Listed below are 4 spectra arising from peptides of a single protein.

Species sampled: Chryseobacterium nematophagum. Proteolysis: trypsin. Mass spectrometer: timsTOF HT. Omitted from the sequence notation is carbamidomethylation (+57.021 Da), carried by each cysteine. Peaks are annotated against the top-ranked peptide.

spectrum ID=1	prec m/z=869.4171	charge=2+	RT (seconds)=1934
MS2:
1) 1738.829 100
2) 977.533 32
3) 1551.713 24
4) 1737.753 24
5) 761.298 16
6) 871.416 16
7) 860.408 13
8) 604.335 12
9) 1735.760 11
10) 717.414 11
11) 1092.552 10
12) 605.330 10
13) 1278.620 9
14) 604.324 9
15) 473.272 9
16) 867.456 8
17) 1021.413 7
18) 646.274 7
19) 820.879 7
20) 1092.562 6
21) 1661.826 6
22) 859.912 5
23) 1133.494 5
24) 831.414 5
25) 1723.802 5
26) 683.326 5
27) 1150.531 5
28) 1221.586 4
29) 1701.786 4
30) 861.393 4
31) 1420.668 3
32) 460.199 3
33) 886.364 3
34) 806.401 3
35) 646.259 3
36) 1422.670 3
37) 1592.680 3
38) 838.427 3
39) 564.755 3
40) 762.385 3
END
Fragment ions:
460.199 b5
604.335 y6
646.274 b7
683.326 y13²⁺
717.414 y7
761.298 b8
860.408 precursor-H2O²⁺
977.533 y9
1021.413 b10
1092.562 y10
1221.586 y11
1278.620 y12
1422.670 y14
1551.713 y15
Shortlist:
- VSEGSGEDPYLGSEIAK	0.99

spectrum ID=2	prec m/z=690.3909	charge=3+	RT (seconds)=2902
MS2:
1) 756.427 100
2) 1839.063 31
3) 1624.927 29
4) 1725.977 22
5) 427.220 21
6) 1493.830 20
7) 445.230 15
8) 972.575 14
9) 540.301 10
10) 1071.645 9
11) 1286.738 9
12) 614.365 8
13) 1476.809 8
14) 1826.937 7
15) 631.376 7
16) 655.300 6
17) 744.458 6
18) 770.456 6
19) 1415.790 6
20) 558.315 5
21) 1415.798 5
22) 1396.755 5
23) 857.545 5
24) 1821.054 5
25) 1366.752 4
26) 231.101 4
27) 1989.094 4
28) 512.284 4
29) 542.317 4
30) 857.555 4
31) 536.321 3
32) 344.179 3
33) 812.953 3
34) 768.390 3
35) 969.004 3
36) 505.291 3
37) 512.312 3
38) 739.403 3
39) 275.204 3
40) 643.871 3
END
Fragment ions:
231.101 b2
275.204 y2
344.179 b3
427.220 b4-H2O
445.230 b4
536.321 y9²⁺
540.301 b5-H2O
558.315 b5
631.376 y5
643.871 y11²⁺
744.458 y6
756.427 y13²⁺
857.545 y7
972.575 y8
1071.645 y9
1286.738 y11
1493.830 y13-H2O
1624.927 y14
1725.977 y15
1821.054 y16-H2O
1839.063 y16
Shortlist:
- TEITIPQSQVDLLNELKK	0.99

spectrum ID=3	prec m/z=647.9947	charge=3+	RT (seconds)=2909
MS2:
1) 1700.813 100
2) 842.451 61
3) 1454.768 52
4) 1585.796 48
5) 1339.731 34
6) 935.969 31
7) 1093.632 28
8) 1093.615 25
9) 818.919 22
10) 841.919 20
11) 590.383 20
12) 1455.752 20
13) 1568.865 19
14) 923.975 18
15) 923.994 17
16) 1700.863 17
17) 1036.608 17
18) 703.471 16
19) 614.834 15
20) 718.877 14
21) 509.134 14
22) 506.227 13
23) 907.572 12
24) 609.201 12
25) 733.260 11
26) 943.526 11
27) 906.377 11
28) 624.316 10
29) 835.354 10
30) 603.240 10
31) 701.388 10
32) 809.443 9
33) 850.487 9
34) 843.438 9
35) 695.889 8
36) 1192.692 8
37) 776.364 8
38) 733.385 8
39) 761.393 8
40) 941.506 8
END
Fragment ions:
509.134 int DMDM(+15.99)
590.383 y5
603.240 b6
624.316 y17³⁺
703.471 y6
718.877 y13-H2O²⁺
841.919 y15-H2O²⁺
906.377 b9
907.572 y8
935.969 y17²⁺
1036.608 y9
1093.632 y10
1192.692 y11
1339.731 y12
1454.768 y13
1585.796 y14
1700.813 y15
Shortlist:
- AGIDMDM(+15.99)VGEGFLTTLKK	0.90
- AGIDM(+15.99)DMVGEGFLTTLKK	0.05
The site of the modification is ambiguous.

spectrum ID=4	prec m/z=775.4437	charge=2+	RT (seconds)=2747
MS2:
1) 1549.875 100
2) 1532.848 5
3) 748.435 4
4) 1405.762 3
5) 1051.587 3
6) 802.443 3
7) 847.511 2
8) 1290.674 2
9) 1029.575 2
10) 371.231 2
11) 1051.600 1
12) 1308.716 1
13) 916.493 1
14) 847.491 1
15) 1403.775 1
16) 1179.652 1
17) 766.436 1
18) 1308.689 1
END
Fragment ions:
371.231 b3
748.435 y7
766.436 precursor-H2O²⁺
802.443 b7
847.511 y8
916.493 b9
1029.575 b10
1051.600 y10
1179.652 y11
1290.674 b12
1308.689 y12
1403.775 b13
1549.875 precursor
Shortlist:
- KIEQGFVGGLFNIK	0.99

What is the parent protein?
Periplasmic beta-glucosidase (bglX, A0A3M7L6Z4).

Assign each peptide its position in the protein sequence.
KIEQGFVGGLFNIK (79-92), VSEGSGEDPYLGSEIAK (178-194), AGIDMDMVGEGFLTTLKK (320-337), TEITIPQSQVDLLNELKK (527-544).

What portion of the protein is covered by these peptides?
67 of 775 residues; coverage 9%.